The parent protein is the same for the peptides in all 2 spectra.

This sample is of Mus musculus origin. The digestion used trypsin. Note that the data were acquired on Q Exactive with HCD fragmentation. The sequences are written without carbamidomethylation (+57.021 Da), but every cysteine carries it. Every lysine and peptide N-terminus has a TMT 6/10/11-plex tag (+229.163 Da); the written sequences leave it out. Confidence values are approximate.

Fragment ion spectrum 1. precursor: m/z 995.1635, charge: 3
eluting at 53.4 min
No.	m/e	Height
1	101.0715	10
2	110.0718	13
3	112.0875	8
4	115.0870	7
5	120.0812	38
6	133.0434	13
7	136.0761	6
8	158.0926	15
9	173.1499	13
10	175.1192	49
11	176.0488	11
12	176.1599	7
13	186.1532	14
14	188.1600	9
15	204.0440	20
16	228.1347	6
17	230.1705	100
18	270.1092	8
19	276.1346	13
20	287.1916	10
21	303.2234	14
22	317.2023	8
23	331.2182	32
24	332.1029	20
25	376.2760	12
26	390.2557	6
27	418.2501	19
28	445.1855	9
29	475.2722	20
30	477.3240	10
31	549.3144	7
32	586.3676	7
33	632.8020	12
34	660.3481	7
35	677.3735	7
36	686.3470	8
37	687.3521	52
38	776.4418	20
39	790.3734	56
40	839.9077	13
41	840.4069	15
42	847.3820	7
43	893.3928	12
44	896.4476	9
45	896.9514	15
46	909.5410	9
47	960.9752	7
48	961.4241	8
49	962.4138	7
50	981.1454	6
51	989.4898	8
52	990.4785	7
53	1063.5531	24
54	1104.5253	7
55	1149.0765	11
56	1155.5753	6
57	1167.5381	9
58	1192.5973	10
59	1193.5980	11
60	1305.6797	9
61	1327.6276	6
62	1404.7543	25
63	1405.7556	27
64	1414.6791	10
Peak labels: Imm-Q 101.0715; Imm-R-17 112.0875; Imm-F 120.0812; Imm-C(cam) 133.0434; y1-17 158.0926; y1 175.1192; VQ internal 228.1347; tag ion 230.1705; GPD internal 270.1092; QF internal 276.1346; a1 303.2234; b1 331.2182; a2 390.2557; b2 418.2501; b3 475.2722; y4 549.3144; b9^2+ 632.8020; y5-17 660.3481; y5 677.3735; b5 687.3521; y6 776.4418; b12^2+ 790.3734; b13^2+ 839.9077; b13^2+ 13C 840.4069; b6 847.3820; b14^2+ 896.4476; b14^2+ 13C 896.9514; b15^2+ 960.9752; b7 961.4241; b16^2+ 989.4898; y9 1063.5531; b18^2+ 1104.5253; y19^2+ 1149.0765; y10 1192.5973; y10 13C 1193.5980; y11 1305.6797; y12 1404.7543; y12 13C 1405.7556
Best hit: TSGPDCNFRVTDVIEGTEVQFQVR
Estimated probability: 99%

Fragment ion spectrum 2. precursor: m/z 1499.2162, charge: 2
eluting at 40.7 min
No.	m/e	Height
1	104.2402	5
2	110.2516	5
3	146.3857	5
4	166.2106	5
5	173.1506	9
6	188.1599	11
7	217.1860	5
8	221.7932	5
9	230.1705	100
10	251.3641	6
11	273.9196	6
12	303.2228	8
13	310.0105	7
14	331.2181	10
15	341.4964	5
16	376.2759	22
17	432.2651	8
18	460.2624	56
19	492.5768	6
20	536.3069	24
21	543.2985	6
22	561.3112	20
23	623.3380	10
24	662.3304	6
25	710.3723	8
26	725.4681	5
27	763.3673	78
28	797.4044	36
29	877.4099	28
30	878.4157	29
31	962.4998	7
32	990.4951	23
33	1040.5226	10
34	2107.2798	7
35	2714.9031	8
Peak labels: tag ion 230.1705; a1 303.2228; b1 331.2181; y1 376.2759; a2 432.2651; b2 460.2624; y2 536.3069; b3-18 543.2985; b3 561.3112; y3 623.3380; y4 710.3723; b5 763.3673; y5 797.4044; b7 877.4099; y15-18^2+ 878.4157; a8 962.4998; b8 990.4951; y8 1040.5226
Best hit: TETSDGGLYACTVTNSAGSVSSSCK
Estimated probability: 99%

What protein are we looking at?
Titin (Ttn, A2ASS6).